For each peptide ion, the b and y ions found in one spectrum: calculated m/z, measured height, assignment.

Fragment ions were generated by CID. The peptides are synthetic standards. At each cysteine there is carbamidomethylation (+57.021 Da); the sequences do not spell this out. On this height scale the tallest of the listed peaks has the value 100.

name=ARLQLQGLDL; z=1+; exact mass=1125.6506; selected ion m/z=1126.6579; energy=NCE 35
(341.230, 1%) [b3],(360.213, 1%) [y3],(417.234, 1%) [y4],(469.288, 1%) [b4],(545.293, 1%) [y5],(582.372, 1%) [b5],
(658.377, 1%) [y6],(710.431, 2%) [b6],(767.452, 1%) [b7],(786.436, 1%) [y7],(880.536, 4%) [b8],(899.520, 1%) [y8],
(995.563, 100%) [b9],(1055.621, 1%) [y9]

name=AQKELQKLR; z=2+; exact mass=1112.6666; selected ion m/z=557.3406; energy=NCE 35
(175.119, 15%) [y1],(200.103, 11%) [b2],(229.124, 7%) [b4++],(288.203, 15%) [y2],(328.198, 7%) [b3],(329.224, 3%) [y5++],
(349.695, 1%) [b6++],(393.745, 5%) [y6++],(413.743, 8%) [b7++],(416.298, 20%) [y3],(457.241, 19%) [b4],(457.793, 100%) [y7++],
(470.285, 5%) [b8++],(521.822, 18%) [y8++],(544.357, 30%) [y4],(570.325, 7%) [b5],(657.441, 49%) [y5],(698.383, 8%) [b6],
(786.483, 77%) [y6],(826.478, 7%) [b7],(914.578, 49%) [y7],(939.562, 19%) [b8]

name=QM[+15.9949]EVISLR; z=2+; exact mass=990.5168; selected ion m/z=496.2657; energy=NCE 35
(175.119, 5%) [y1],(276.101, 3%) [b2],(288.203, 9%) [y2],(294.197, 1%) [y5++],(375.235, 98%) [y3],(405.144, 2%) [b3],
(432.236, 4%) [y7++],(488.319, 100%) [y4],(504.212, 5%) [b4],(587.388, 12%) [y5],(617.296, 7%) [b5],(704.328, 1%) [b6],
(716.430, 21%) [y6],(817.412, 1%) [b7],(863.466, 1%) [y7]

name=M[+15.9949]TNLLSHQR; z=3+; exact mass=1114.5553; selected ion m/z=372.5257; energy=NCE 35
(152.092, 1%) [y2++],(175.119, 7%) [y1],(220.622, 11%) [y3++],(249.090, 9%) [b2],(264.138, 53%) [y4++],(303.178, 11%) [y2],
(320.680, 45%) [y5++],(363.133, 22%) [b3],(377.222, 9%) [y6++],(407.200, 4%) [b7++],(434.243, 75%) [y7++],(440.236, 10%) [y3],
(471.229, 4%) [b8++],(476.217, 25%) [b4],(484.767, 100%) [y8++],(527.268, 21%) [y4],(589.301, 1%) [b5],(640.353, 3%) [y5],
(676.333, 1%) [b6],(753.437, 1%) [y6]

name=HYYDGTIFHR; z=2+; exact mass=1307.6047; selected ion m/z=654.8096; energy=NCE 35
(301.130, 57%) [b2],(312.178, 4%) [y2],(318.624, 1%) [b5++],(337.193, 2%) [y5++],(369.148, 1%) [b6++],(423.217, 2%) [y7++],
(459.246, 10%) [y3],(464.193, 6%) [b3],(499.224, 2%) [b8++],(572.330, 8%) [y4],(579.220, 30%) [b4],(586.280, 27%) [y9++],
(636.241, 33%) [b5],(673.378, 4%) [y5],(730.399, 45%) [y6],(737.289, 2%) [b6],(845.426, 29%) [y7],(850.373, 5%) [b7],
(997.441, 4%) [b8],(1008.490, 100%) [y8],(1134.500, 11%) [b9],(1171.553, 24%) [y9]

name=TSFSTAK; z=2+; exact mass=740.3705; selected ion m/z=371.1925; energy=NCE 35
(147.113, 42%) [y1],(189.087, 38%) [b2],(218.150, 1%) [y2],(277.153, 4%) [y5++],(319.198, 2%) [y3],(320.669, 2%) [y6++],
(336.155, 4%) [b3],(406.230, 12%) [y4],(423.187, 1%) [b4],(553.298, 100%) [y5],(595.272, 2%) [b6],(640.330, 8%) [y6]

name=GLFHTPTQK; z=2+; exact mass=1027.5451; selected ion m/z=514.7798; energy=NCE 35
(147.113, 3%) [y1],(171.113, 4%) [b2],(228.124, 1%) [b4++],(237.140, 1%) [y4++],(275.171, 6%) [y2],(287.663, 1%) [y5++],
(318.181, 5%) [b3],(327.174, 3%) [b6++],(356.193, 46%) [y6++],(376.219, 7%) [y3],(377.698, 3%) [b7++],(429.727, 100%) [y7++],
(441.727, 14%) [b8++],(455.240, 43%) [b4],(473.272, 59%) [y4],(486.269, 21%) [y8++],(556.288, 54%) [b5],(574.320, 75%) [y5],
(653.341, 1%) [b6],(711.378, 47%) [y6],(754.388, 9%) [b7],(858.447, 16%) [y7],(882.447, 29%) [b8]

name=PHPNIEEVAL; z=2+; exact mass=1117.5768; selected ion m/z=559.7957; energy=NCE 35
(203.139, 14%) [y2],(235.119, 4%) [b2],(280.153, 1%) [b5++],(302.207, 3%) [y3],(332.172, 1%) [b3],(344.674, 2%) [b6++],
(409.196, 16%) [b7++],(431.250, 4%) [y4],(446.215, 2%) [b4],(458.730, 100%) [b8++],(494.248, 90%) [b9++],(511.269, 1%) [y9++],
(560.293, 1%) [y5],(673.377, 1%) [y6],(688.341, 11%) [b6],(787.420, 1%) [y7],(817.384, 26%) [b7],(884.472, 2%) [y8],
(916.452, 43%) [b8],(987.489, 14%) [b9],(1021.531, 1%) [y9]

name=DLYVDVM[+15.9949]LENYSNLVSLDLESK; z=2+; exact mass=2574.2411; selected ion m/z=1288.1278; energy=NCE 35
(363.187, 4%) [y3],(392.182, 3%) [b3],(476.271, 14%) [y4],(491.250, 5%) [b4],(591.298, 46%) [y5],(606.277, 5%) [b5],
(684.356, 4%) [y12++],(704.383, 15%) [y6],(705.345, 14%) [b6],(741.378, 1%) [y13++],(791.415, 100%) [y7],(852.381, 14%) [b7],
(862.441, 9%) [y15++],(890.483, 40%) [y8],(935.959, 5%) [y16++],(965.465, 23%) [b8],(985.493, 7%) [y17++],(1003.567, 23%) [y9],
(1092.541, 6%) [y19++],(1094.507, 29%) [b9],(1117.610, 19%) [y10],(1174.072, 19%) [y20++],(1204.642, 65%) [y11],(1208.550, 22%) [b10],
(1230.614, 13%) [y21++],(1367.705, 89%) [y12],(1371.614, 40%) [b11],(1458.646, 8%) [b12],(1481.748, 46%) [y13],(1572.689, 8%) [b13],
(1610.791, 27%) [y14],(1685.773, 34%) [b14],(1723.875, 18%) [y15],(1784.841, 60%) [b15],(1870.910, 28%) [y16],(1871.873, 22%) [b16],
(1969.979, 7%) [y17],(1984.957, 21%) [b17]

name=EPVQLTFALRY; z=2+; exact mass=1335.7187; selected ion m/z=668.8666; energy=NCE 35
(227.103, 1%) [b2],(326.171, 2%) [b3],(335.190, 1%) [y5++],(338.182, 49%) [y2],(385.713, 1%) [y6++],(442.255, 1%) [y7++],
(451.266, 31%) [y3],(454.230, 2%) [b4],(506.285, 22%) [y8++],(522.303, 55%) [y4],(555.819, 9%) [y9++],(567.314, 3%) [b5],
(578.330, 18%) [b10++],(604.345, 4%) [y10++],(668.361, 1%) [b6],(669.372, 1%) [y5],(770.420, 100%) [y6],(815.430, 1%) [b7],
(883.504, 39%) [y7],(886.467, 1%) [b8],(999.551, 2%) [b9],(1011.562, 11%) [y8],(1110.631, 3%) [y9],(1155.652, 1%) [b10],
(1207.683, 1%) [y10]

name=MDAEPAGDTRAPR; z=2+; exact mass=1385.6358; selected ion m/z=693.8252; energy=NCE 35
(247.075, 1%) [b2],(272.172, 2%) [y2],(318.112, 3%) [b3],(343.209, 2%) [y3],(358.196, 1%) [y6++],(386.707, 1%) [y7++],
(422.225, 1%) [y8++],(447.154, 2%) [b4],(470.752, 42%) [y9++],(499.310, 1%) [y4],(522.724, 1%) [b10++],(535.273, 1%) [y10++],
(544.207, 1%) [b5],(558.243, 1%) [b11++],(570.791, 100%) [y11++],(600.358, 25%) [y5],(615.244, 1%) [b6],(628.305, 1%) [y12++],
(672.266, 1%) [b7],(715.385, 1%) [y6],(772.406, 1%) [y7],(787.293, 6%) [b8],(843.443, 1%) [y8],(888.340, 1%) [b9],
(940.496, 2%) [y9],(1044.442, 1%) [b10],(1069.538, 1%) [y10],(1115.479, 1%) [b11],(1140.576, 1%) [y11],(1212.531, 1%) [b12],
(1255.603, 1%) [y12]

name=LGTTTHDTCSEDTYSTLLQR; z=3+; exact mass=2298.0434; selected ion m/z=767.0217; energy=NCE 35
(265.176, 1%) [y4++],(272.160, 1%) [b3],(303.178, 13%) [y2],(359.216, 1%) [y6++],(373.208, 1%) [b4],(414.198, 1%) [b8++],
(416.262, 41%) [y3],(440.748, 4%) [y7++],(474.256, 1%) [b5],(491.272, 2%) [y8++],(494.214, 3%) [b9++],(529.346, 28%) [y4],
(537.730, 2%) [b10++],(602.251, 15%) [b11++],(611.315, 4%) [b6],(613.307, 3%) [y10++],(630.393, 36%) [y5],(656.823, 3%) [y11++],
(659.764, 33%) [b12++],(710.288, 68%) [b13++],(717.425, 100%) [y6],(726.342, 7%) [b7],(787.362, 5%) [y13++],(791.820, 41%) [b14++],
(827.389, 8%) [b8],(835.336, 24%) [b15++],(880.489, 42%) [y7],(885.860, 7%) [b16++],(913.405, 2%) [y15++],(942.402, 26%) [b17++],
(963.929, 4%) [y16++],(981.536, 17%) [y8],(987.420, 6%) [b9],(998.944, 32%) [b18++],(1014.452, 1%) [y17++],(1062.973, 35%) [b19++],
(1064.976, 3%) [y18++],(1074.452, 4%) [b10],(1093.487, 3%) [y19++],(1096.563, 12%) [y9],(1203.495, 8%) [b11],(1225.606, 1%) [y10],
(1312.638, 1%) [y11],(1318.522, 4%) [b12],(1419.569, 3%) [b13],(1582.633, 1%) [b14],(1669.665, 1%) [b15]

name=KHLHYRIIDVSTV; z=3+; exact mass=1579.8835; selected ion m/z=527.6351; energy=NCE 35
(190.126, 1%) [b3++],(219.134, 4%) [y2],(266.161, 1%) [b2],(306.166, 1%) [y3],(340.187, 1%) [b5++],(379.245, 1%) [b3],
(405.234, 1%) [y4],(474.780, 1%) [b7++],(520.261, 1%) [y5],(531.322, 1%) [b8++],(588.835, 5%) [b9++],(601.830, 1%) [y10++],
(633.345, 1%) [y6],(638.370, 9%) [b10++],(658.372, 1%) [y11++],(679.367, 1%) [b5],(681.886, 32%) [b11++],(726.902, 4%) [y12++],
(732.410, 100%) [b12++],(746.429, 1%) [y7],(835.469, 1%) [b6],(902.531, 1%) [y8],(948.553, 1%) [b7],(1065.594, 1%) [y9]

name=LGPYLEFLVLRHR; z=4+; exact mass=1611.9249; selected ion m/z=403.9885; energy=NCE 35
(156.593, 1%) [y2++],(171.113, 1%) [b2],(175.119, 2%) [y1],(194.459, 1%) [y4+++],(227.482, 1%) [y5+++],(265.177, 3%) [y6+++],
(291.185, 4%) [y4++],(312.178, 1%) [y2],(314.199, 31%) [y7+++],(340.719, 21%) [y5++],(394.908, 4%) [y9+++],(397.261, 41%) [y6++],
(431.229, 30%) [b4],(449.263, 1%) [y10+++],(468.279, 1%) [y3],(470.796, 100%) [y7++],(480.278, 1%) [b12+++],(481.614, 10%) [y11+++],
(500.621, 5%) [y12+++],(535.317, 34%) [y8++],(544.313, 34%) [b5],(581.363, 1%) [y4],(591.859, 1%) [y9++],(651.384, 1%) [b11++],
(673.356, 15%) [b6],(673.391, 15%) [y10++],(680.431, 1%) [y5],(750.428, 1%) [y12++],(793.516, 1%) [y6],(820.424, 3%) [b7],
(933.508, 1%) [b8],(1032.576, 1%) [b9]